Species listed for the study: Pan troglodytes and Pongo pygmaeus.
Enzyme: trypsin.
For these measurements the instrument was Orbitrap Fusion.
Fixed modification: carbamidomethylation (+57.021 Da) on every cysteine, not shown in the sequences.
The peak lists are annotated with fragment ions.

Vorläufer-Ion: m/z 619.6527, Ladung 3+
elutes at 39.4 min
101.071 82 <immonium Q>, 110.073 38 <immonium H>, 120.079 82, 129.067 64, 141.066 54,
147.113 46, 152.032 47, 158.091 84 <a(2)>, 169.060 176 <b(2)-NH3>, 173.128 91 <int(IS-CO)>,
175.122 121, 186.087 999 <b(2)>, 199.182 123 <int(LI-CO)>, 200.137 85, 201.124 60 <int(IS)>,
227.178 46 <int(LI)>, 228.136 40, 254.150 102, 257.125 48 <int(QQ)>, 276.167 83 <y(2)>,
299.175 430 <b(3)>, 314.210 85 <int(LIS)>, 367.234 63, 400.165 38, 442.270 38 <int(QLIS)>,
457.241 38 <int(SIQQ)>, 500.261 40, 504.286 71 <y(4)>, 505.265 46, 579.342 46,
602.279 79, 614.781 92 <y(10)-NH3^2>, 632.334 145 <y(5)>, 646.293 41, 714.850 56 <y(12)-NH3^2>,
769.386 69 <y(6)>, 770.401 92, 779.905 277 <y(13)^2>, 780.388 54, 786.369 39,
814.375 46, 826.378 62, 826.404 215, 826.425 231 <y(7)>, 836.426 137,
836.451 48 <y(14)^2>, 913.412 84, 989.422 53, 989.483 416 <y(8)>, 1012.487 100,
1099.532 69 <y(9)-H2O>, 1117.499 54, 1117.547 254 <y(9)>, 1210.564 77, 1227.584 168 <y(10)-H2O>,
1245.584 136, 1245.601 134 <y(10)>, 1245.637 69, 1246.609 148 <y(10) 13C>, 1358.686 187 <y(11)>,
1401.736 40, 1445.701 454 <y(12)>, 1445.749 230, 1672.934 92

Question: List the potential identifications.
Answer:
* GQLISIQQYGHQEVTR: 0.99

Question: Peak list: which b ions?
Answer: b2 and b3.